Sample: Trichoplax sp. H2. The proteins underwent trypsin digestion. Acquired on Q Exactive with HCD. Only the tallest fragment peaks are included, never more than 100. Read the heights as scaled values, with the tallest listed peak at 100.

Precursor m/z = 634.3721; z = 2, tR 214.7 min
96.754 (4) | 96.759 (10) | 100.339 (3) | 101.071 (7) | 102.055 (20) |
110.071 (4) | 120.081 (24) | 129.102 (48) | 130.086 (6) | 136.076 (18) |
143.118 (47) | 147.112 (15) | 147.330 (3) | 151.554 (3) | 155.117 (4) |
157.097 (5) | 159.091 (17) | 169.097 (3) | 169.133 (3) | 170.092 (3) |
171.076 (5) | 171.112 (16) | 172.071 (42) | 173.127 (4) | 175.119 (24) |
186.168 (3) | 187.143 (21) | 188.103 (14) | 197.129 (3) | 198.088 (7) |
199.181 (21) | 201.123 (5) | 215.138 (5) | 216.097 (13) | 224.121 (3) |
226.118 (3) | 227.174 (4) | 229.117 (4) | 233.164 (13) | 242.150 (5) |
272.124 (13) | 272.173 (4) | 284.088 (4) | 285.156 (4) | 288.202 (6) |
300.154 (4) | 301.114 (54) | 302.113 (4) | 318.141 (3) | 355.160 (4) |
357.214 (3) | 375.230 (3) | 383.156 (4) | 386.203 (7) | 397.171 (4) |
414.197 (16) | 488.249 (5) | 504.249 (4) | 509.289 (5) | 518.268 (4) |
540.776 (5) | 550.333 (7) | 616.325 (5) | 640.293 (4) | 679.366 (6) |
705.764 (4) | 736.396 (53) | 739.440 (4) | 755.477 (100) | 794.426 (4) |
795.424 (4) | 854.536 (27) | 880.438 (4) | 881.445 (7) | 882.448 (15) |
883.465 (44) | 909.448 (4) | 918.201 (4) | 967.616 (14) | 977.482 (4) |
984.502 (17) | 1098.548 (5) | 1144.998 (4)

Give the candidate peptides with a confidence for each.
- NGEIVPVAITVR [almost certain, 99%]

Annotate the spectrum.
mz,ion
755.48,y7
301.11,b3
172.07,b2
854.54,y8
175.12,y1
102.06,immonium E
414.20,b4
967.62,y9
397.17,b4-NH3
284.09,b3-NH3
300.15,internal GEI
375.23,y3
Probable co-eluting peptide: GLNTFGEYVIR, 2+, precursor 634.83. Ions: b2 171.11, b3 285.16, y2 288.20, b4 386.20, y4 550.33, y6 736.40, y7 883.47, y9 1098.55